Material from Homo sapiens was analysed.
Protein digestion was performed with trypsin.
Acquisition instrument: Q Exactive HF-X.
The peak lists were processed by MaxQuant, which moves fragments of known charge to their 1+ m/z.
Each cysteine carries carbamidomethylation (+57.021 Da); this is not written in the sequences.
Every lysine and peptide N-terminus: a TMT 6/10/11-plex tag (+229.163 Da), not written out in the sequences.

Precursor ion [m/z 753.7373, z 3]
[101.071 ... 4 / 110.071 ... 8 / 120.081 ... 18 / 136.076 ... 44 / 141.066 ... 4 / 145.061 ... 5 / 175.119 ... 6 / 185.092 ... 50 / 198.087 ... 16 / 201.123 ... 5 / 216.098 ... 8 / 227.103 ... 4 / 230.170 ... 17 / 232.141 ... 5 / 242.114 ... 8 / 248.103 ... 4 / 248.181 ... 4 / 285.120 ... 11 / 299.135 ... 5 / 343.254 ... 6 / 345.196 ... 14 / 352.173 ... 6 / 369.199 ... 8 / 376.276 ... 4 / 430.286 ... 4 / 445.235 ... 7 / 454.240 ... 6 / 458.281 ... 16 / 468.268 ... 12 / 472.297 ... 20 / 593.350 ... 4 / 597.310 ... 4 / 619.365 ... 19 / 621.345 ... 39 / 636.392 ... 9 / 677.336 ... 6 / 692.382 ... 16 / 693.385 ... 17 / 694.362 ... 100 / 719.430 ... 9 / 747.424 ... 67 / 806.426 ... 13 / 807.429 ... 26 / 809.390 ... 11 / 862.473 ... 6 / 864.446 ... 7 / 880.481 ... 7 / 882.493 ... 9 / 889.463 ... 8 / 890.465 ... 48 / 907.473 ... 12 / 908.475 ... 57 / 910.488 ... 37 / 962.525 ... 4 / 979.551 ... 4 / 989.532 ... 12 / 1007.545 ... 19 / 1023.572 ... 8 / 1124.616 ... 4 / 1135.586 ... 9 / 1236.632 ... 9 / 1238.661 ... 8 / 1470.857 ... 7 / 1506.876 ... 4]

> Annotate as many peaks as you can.
175.119  y(1) +R
232.141  y(2) +G
369.199  y(3) +H
468.268  y(4) +V
597.310  y(5) +E
694.362  y(6) +P
809.390  y(7) +D
1135.586  y(11)
1236.632  y(12) +T
343.254  b(1) +L
472.297  b(2) +E
619.365  b(3) +F
747.424  b(4) +Q
910.488  b(5) +Y
1023.572  b(6) +L
1124.616  b(7) +T
1238.661  b(9) +GG
352.173  y(3)-NH3
677.336  y(6)-NH3
719.430  a(4)
882.493  a(5)
198.087  int TGG-H2O
216.098  int TGG
227.103  int PE
101.071  imm. Q
110.071  imm. H
120.081  imm. F
136.076  imm. Y
230.170  cleaved tag

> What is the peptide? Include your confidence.
LEFQYLTGGLVDPEVHGR (99%)

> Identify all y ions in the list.
y1, y2, y3, y4, y5, y6, y7, y11 and y12.